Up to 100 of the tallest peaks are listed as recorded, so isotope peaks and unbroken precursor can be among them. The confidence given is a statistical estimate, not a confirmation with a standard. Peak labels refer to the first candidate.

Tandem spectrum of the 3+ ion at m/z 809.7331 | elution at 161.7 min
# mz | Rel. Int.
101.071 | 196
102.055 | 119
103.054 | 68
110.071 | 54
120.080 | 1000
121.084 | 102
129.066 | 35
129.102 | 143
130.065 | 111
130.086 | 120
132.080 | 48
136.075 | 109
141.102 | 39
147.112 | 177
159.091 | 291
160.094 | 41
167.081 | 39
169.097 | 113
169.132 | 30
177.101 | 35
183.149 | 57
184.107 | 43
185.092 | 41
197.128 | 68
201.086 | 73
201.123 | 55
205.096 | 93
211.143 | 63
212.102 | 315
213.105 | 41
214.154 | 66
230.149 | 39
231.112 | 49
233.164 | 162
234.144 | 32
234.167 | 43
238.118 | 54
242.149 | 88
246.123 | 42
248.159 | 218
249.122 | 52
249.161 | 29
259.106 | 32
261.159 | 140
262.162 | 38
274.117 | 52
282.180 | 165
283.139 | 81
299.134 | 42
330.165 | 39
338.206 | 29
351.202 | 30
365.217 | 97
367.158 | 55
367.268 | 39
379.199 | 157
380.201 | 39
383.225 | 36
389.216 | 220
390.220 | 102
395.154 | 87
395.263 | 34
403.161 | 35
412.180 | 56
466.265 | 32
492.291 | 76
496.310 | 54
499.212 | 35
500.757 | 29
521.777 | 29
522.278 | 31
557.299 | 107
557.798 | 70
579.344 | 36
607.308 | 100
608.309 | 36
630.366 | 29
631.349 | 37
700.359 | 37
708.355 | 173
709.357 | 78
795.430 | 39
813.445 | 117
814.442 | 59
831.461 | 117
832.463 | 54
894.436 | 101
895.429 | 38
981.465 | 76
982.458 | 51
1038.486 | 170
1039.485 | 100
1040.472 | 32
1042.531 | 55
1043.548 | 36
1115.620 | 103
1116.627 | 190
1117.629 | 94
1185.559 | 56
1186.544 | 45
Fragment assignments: y1 (147.112), y2 (248.159), y3 (379.199), y5 (607.308), y6 (708.355), y7 (894.436), y8 (981.465), y9 (1038.486), y10 (1185.559), b2 (211.143), b3 (282.180), b4 (395.263), b5 (496.310), b8 (831.461), y1-H2O (129.102), y1-NH3 (130.086), y2-H2O (230.149), b6-H2O (579.344), b8-H2O (813.445), a2 (183.149), a4 (367.268), int PA-CO (141.102), int SP-H2O (167.081), int PA (169.097), int FG-CO (177.101), int PN-CO (184.107), int SP (185.092), int AE (201.086), int FG (205.096), int PN (212.102), int TF-H2O (231.112), int SW-CO (246.123), int TF (249.122), int SW (274.117), int PNA (283.139), int SPN (299.134), int TDI (330.165), int PALT (383.225), int WTD (403.161), int PNAE (412.180), imm. E (102.055), imm. F (120.080), imm. W (159.091), imm. F+i (121.084), imm. W+i (160.094), int PN+i (213.105), y2+i (249.161), y3+i (380.201), y5+i (608.309), y6+i (709.357), b8-H2O+i (814.442), b8+i (832.463), y9+i (1039.485)
Match: LPALTTFSPNAEFGSWTDIMTK
Conf.: 99%
Chemical formula: C111H167N25O34S; Stretches of unproven order: L1-P2, T6-S8, P9-E12, D18-I19

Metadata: The peptides result from digestion with trypsin. Acquired on Q Exactive with HCD.